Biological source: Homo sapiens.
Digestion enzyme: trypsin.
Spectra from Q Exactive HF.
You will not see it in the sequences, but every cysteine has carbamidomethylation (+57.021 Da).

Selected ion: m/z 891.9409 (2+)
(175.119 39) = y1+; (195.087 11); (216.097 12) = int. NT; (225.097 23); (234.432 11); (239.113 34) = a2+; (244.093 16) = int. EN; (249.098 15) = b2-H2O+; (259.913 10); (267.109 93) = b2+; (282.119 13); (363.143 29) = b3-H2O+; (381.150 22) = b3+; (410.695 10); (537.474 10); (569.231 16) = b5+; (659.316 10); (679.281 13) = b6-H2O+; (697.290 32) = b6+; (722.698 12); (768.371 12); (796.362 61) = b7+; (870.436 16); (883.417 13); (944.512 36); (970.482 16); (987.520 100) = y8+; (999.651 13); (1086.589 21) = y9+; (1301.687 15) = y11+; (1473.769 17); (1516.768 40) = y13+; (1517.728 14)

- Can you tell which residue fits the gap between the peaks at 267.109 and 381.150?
  The spacing of 114.041 matches asparagine (N), whose residue mass is 114.043.

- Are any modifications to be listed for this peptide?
  Yes, this peptide has citrullination on R13.

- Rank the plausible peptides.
  HENTSQVPLQESR(+0.98)TR
Certainty: high, 98%

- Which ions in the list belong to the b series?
  b2, b3, b5, b6 and b7.

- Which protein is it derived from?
  Filaggrin (FLG, P20930), residues 276 to 290.

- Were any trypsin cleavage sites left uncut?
  No, none.